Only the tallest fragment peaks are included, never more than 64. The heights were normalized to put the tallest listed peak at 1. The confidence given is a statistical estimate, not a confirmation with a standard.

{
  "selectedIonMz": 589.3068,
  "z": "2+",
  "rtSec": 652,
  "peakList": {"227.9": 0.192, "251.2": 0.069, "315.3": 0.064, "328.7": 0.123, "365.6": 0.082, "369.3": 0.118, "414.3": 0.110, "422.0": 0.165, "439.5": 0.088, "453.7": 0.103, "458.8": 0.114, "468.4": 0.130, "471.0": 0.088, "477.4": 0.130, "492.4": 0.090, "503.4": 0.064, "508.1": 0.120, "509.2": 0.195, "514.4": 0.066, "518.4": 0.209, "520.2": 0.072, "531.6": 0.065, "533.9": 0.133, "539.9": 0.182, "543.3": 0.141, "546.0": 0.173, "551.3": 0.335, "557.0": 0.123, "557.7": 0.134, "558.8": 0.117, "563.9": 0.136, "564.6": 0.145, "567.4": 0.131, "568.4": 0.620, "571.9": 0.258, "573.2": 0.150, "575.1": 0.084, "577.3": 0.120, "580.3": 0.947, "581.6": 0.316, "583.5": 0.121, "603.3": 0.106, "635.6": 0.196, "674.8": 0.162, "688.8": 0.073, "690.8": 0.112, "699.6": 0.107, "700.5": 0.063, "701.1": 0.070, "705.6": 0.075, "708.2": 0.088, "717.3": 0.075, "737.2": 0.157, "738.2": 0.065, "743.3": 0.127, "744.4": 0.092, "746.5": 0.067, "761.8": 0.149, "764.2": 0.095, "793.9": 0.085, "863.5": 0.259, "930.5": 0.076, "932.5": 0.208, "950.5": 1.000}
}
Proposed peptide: VQSVEASGTATK - confident
Modifications: none
Elemental formula: C48H84N14O20
Precursor mass error: +0.4 ppm
Matched intensity: 32%
Backbone bonds with an ion: 7 of 11
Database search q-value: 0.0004
Protein match: Dihydrolipoyl dehydrogenase (pdhD, A0A136WCX7)
Position in protein: 340-351
Organism: Anaerotignum neopropionicum
Observed mass: 1176.599 Da
Residues whose order the peaks leave open: A6-S7, G8-A10, T11-K12
Peak labels:
950.5 y10+
580.3 precursor-H2O++
863.5 y9+
932.5 y10-H2O+
539.9 y11++
543.3 b5+
477.4 y5+
414.3 b4+
764.2 y8+
930.5 b10+
701.1 b7+
746.5 y8-H2O+
315.3 b3+

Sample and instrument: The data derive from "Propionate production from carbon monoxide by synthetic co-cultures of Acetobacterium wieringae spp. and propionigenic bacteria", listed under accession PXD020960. The study's record names Acetobacterium wieringae and Anaerotignum neopropionicum DSM 3847. Conditions of this sample: strain: Acetobacterium wieringae strain JM + Anaerotignum neopropionicum DSM 3847; material: cell pellet; treatment: carbon monoxide with 20 mM acetate; medium: basal medium with 1 mM formate, 0.1 g/L yeast extract, 20 mM acetate, CO/N2/CO2 (50:30:20) headspace; time: day 15; extract: SDS lysate, in-gel trypsin digest; fraction: gel slice 2. Peptides were produced with trypsin as the protease. Instrument used: LTQ Orbitrap. Fragmentation used: CID. MS2 resolution: low (0.5 m/z tolerance).